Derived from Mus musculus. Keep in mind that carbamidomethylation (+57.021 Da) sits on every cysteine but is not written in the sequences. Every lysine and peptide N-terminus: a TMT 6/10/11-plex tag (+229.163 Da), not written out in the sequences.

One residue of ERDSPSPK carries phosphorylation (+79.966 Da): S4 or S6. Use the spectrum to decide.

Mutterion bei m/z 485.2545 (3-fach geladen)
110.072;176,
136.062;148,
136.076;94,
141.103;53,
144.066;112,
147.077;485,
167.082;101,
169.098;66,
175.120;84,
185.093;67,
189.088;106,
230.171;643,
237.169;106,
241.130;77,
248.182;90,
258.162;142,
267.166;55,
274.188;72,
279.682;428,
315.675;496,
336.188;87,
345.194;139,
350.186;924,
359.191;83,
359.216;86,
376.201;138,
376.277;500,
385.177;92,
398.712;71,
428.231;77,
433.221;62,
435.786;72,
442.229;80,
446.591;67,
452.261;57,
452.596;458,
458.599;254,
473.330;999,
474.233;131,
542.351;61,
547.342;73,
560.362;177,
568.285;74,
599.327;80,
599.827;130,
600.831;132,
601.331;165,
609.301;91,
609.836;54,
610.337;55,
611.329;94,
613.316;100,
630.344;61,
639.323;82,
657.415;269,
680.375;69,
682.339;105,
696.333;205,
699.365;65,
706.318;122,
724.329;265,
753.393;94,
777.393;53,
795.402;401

S4 bears the modification, and the peptide is ERDS(ph)PSPK. A modification at S4 accounts for y3 at 560.362 and y4 at 657.415, whereas one at S6 does not.

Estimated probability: 99%
Fragment matches: internal-PS-H2O 167.082, internal-PS 185.093, cleaved tag 230.171, y2^2 237.169, b2^2 258.162, b3^2 315.675, b4-H3PO4^2 350.186, b1 359.216, y1 376.277, b5-H3PO4^2 398.712, b6-H3PO4^2 442.229, parent-H3PO4^3 452.596, y2 473.330, y3-H2O 542.351, y3 560.362, b3-NH3 613.316, b3 630.344, y4 657.415, b4-H3PO4 699.365